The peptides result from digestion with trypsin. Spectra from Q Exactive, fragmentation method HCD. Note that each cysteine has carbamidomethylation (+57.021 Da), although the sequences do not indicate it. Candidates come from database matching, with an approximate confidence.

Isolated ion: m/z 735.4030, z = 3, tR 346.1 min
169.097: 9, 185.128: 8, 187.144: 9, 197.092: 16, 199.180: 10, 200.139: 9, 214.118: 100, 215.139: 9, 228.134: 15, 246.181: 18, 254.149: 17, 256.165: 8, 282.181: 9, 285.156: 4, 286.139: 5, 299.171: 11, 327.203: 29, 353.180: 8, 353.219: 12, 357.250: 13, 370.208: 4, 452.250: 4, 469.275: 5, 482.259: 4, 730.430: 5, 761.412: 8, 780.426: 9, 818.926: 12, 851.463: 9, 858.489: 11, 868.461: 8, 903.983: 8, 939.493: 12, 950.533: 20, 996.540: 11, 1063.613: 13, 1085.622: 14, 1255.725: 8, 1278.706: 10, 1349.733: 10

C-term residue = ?
K (lysine).

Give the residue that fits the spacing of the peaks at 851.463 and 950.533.
Measured gap 99.070 versus residue mass 99.068: a match to valine (V).

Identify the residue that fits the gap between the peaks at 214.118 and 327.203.
A gap of 113.085 fits leucine or isoleucine (L/I), residue mass 113.084.

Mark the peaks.
185.128  int. LA
197.092  b2-NH3
200.139  int. NL-CO
214.118  b2
228.134  int. NL
246.181  y2
256.165  int. LAA
285.156  int. VAN
286.139  int. AVD
299.171  int. NLA
327.203  b3
370.208  int. NLAA
452.250  b5-NH3
469.275  b5
761.412  y14++
780.426  y6
818.926  y15++
851.463  y7
868.461  y16++
903.983  y17++
939.493  y18++
950.533  y8
1063.613  y9
1278.706  y11
1349.733  y12

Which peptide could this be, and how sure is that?
  VNLAAVDATANTIVANKYEVK	99%
Probable second peptide in the scan: ITGINLQDIEIIK/2 at m/z 735.43, with b2 215.139, y6 730.430, y7 858.489, y9 1085.622, y11 1255.725